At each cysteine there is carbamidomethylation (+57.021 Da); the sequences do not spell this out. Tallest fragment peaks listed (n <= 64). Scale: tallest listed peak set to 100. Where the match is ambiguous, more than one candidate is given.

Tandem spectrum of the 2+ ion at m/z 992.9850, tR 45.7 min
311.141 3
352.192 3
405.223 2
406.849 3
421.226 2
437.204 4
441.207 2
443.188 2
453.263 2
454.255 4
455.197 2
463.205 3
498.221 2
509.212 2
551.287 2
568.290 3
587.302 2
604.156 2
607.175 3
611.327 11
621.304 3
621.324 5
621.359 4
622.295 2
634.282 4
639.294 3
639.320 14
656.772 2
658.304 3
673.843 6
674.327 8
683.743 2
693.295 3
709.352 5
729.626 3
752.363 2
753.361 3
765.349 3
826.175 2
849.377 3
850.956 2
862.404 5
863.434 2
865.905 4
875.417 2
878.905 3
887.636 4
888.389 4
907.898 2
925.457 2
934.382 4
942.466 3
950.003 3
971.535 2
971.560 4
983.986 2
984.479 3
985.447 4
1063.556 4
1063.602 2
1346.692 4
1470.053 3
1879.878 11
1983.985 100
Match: FYGLSAPEGSLAQSVSSER (confidence 0.90)
Modifications: none
Molecular formula: C86H133N23O31
Calculated mass: 1983.9538 Da
Precursor mass error: +0.8 ppm
Share of listed intensity explained: 18%
Backbone bonds with an ion: 5 of 18
Peak assignments: 311.141 b2+ | 568.290 b5+ | 611.327 a6+ | 621.304 b6-H2O+ | 639.320 b6+ | 673.843 y13++ | 709.352 y14++ | 863.434 y8+ | 983.986 prec-H2O++ | 984.479 prec-NH3++ | 1063.556 y10+ | 1346.692 y13+

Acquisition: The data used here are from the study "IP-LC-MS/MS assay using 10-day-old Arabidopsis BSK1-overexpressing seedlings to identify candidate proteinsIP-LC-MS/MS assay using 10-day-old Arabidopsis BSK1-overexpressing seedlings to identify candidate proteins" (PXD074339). The sample was obtained from Arabidopsis thaliana. Sample details: material: seedlings; time: 10 days; extract: anti-GFP immunoprecipitation. The peptides result from digestion with trypsin. MS2 spectra: CID, acquired on timsTOF Pro.